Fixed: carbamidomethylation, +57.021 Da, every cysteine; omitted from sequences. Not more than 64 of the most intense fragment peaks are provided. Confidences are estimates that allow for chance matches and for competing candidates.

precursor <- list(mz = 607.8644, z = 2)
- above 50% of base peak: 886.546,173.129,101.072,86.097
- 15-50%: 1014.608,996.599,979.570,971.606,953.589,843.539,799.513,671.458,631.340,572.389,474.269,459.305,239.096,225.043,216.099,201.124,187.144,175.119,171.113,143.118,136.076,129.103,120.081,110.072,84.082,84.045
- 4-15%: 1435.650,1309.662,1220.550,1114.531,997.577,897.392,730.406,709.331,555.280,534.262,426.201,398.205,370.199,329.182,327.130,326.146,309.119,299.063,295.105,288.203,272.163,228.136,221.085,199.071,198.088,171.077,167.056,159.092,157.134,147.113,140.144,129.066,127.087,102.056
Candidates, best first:
#1 TVQSQVLK(carb)IR 0.90
PTMs: carbamylation on K8 | Intensity explained: 53% | From protein: Dihydroorotase (pyrC, A0ABD0BKY9) | Position in protein: 2-11 | Protein's organism: Enterobacter cloacae | Neutral mass: 1213.714 Da
Interpreted peaks: 175.119 -> y1, 288.203 -> y2, 459.305 -> y3, 572.389 -> y4, 671.458 -> y5, 799.513 -> y6, 886.546 -> y7, 1014.608 -> y8, 201.124 -> b2, 329.182 -> b3, 996.599 -> y8-H2O, 997.577 -> y8-NH3, 398.205 -> b4-H2O, 173.129 -> a2, 198.088 -> int(QS-H2O), 216.099 -> int(QS), 228.136 -> int(VQ), 84.045 -> Q-NH3 immonium, 86.097 -> L/I immonium, 101.072 -> Q immonium

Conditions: In terms of species, the sample is from Enterobacter cloacae. Sample details: strain: ATCC 23355; material: cell lysate; extract: streptavidin enrichment of click-labelled proteins. The proteins had been digested by trypsin. Spectra from Q Exactive Plus. Fragment m/z values are singly charged equivalents where a charge could be assigned, and as recorded otherwise.